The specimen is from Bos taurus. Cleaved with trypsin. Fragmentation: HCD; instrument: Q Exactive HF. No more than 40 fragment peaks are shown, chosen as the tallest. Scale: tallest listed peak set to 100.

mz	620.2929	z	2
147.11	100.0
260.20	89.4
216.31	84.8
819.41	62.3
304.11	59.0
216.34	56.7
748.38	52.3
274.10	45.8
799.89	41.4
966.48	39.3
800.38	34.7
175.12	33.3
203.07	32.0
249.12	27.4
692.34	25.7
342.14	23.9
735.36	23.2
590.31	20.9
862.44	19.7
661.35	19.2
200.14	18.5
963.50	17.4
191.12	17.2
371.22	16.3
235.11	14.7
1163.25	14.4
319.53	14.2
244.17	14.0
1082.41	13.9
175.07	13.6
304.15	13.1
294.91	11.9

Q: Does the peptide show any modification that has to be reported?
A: Yes, carbamidomethylation on C8.

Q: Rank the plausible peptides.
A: SDAFASAC(+57.02)ALAR, very high

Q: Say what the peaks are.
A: 819.41: y8 | 748.38: y7 | 274.10: b3 | 966.48: y9 | 175.12: y1 | 203.07: b2 | 590.31: y5 | 661.35: y6 | 175.07: a2

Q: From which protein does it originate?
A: Probable aminopeptidase NPEPL1 (NPEPL1, A0AAF6DME4), residues 118 to 129.

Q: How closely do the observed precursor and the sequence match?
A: The calculated m/z is 620.2930, so the error is -0.1 ppm.

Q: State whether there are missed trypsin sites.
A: No, none.